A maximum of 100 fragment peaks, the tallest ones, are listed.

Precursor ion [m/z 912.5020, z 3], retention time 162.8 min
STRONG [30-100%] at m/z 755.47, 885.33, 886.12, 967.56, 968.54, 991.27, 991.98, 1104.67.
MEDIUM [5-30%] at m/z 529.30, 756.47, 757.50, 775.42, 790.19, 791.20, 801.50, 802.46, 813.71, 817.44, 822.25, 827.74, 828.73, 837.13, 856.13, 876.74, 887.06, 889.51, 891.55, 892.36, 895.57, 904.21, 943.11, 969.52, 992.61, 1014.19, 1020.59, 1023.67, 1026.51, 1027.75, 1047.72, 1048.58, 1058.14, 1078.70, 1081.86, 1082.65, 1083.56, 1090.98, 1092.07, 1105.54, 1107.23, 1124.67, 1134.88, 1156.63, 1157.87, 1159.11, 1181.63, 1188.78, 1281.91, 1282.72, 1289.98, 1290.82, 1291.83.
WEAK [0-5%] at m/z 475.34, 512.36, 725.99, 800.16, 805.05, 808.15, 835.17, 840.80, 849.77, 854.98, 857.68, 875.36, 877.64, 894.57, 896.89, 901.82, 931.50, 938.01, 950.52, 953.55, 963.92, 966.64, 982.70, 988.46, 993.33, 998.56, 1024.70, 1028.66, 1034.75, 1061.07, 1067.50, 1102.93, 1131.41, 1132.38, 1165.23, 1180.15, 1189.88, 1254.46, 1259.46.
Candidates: {"(+229.16)-MNVLNLLEEVLRDPDLLPQER": "99%"}
Modified residues: a TMT 6/10/11-plex tag on the N-terminus | Theoretical neutral mass: 2734.4890 Da | Precursor mass error: -1.8 ppm | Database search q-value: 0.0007 | Protein: Ras-specific guanine nucleotide-releasing factor 2 (RASGRF2, O14827) | Position in protein: 941-961 | Protein's organism: Homo sapiens | Observed mass: 2734.484 Da
Fragment matches: 475.34 [b2], 529.30 [y4], 755.47 [y6], 756.47 [y6 iso1], 801.50 [b5], 827.74 [b12^2], 885.33 [b13^2], 967.56 [y8], 991.27 [b15^2], 1156.63 [b8]

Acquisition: Sample source (organism): Homo sapiens. The proteins had been digested by trypsin. Spectra from Orbitrap Fusion Lumos, fragmentation method CID. Fragment masses are of low resolution, good to about 0.5 m/z.